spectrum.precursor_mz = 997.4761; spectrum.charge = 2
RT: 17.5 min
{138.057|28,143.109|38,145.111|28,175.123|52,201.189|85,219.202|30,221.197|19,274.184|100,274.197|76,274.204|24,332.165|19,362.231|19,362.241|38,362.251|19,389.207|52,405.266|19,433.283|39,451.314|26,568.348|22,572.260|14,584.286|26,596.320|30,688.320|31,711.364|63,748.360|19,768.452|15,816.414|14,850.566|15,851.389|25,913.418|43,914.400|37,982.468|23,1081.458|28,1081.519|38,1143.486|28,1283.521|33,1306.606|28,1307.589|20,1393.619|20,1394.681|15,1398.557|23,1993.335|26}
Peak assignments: y2 274.184; b1 362.231; y3 389.207; a3 568.348; y6 688.320; b4 711.364; y7 851.389; b6 913.418; y9 1081.519; b9 1306.606; b10 1393.619; y12 1398.557
Sequences that fit:
1) (itraq8)-GAYDSDMVYSPDDVR 0.99
Bonds covered: 9 of 14
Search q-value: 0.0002
Precursor neutral mass: 1992.938 Da

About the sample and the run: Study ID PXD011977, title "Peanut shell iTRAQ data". In terms of species, the sample is from Arachis hypogaea. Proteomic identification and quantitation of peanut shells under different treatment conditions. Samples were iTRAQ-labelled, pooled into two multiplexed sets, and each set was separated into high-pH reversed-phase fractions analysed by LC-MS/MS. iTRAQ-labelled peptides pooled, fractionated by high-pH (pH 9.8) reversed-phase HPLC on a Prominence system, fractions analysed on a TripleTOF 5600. Recorded for this sample: run type: fraction series; material: shell; extract: high-pH reversed-phase peptide fraction; itraq channels: mixed treatment conditions. Cleaved with trypsin. Source instrument: TripleTOF 5600.